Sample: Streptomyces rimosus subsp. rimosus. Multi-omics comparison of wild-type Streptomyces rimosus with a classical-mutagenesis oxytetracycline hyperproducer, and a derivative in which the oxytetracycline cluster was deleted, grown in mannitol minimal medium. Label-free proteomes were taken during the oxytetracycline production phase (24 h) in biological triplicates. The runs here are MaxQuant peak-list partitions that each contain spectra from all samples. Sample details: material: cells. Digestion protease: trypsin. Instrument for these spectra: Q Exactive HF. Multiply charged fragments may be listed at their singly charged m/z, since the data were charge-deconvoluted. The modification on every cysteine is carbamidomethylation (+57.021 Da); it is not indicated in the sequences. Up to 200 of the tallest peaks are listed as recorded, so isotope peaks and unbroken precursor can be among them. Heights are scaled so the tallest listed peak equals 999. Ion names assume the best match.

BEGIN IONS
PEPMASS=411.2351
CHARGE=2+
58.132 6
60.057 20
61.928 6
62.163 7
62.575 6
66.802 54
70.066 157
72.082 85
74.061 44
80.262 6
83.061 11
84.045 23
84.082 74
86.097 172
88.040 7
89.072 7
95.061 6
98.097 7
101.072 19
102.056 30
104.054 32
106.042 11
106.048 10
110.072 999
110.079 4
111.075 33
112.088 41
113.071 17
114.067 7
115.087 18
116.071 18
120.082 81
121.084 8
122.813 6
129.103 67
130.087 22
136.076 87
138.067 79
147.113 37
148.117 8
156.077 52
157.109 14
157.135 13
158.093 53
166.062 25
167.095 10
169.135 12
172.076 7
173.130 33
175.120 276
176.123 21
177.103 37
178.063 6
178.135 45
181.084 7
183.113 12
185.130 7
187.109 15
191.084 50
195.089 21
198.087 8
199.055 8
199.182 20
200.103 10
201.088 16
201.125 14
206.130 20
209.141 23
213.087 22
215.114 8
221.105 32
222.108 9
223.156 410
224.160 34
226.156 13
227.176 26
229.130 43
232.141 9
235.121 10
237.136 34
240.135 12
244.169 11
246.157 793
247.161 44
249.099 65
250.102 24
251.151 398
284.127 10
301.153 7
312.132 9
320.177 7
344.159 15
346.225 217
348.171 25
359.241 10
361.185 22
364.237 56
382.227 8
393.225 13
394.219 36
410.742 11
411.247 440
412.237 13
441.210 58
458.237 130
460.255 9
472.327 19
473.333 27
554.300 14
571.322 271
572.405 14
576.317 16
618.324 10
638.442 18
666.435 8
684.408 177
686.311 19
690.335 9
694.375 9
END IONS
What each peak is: 175.120 is y1 +R; 246.157 is y2 +A; 361.185 is y3 +D; 458.237 is y4 +P; 571.322 is y5 +L; 684.408 is y6 +L; 251.151 is b2 +HL; 364.237 is b3 +L; 576.317 is b5 +PD; 157.109 is y1-H2O; 158.093 is y1-NH3; 229.130 is y2-NH3; 344.159 is y3-NH3; 441.210 is y4-NH3; 554.300 is y5-NH3; 346.225 is b3-H2O; 223.156 is a2; 199.182 is int LL-CO; 213.087 is int PD; 227.176 is int LL; 284.127 is int PDA; 70.066 is Imm-P; 86.097 is Imm-L/I; 88.040 is Imm-D; 110.072 is Imm-H; 112.088 is Imm-R-NH3; 111.075 is Imm-H 13C; 176.123 is y1 13C; 224.160 is a2 13C; 247.161 is y2 13C
Likeliest peptide: HLLPDAR (very strong, 99%)
Mods: none
Elemental formula: C36H60N12O10
Calculated mass: 820.4555 Da
Precursor error: +0.1 ppm
Backbone bonds with an ion: 6 of 6
Protein's organism: Streptomyces rimosus
Neutral mass: 820.456 Da
Order not shown by the fragments: none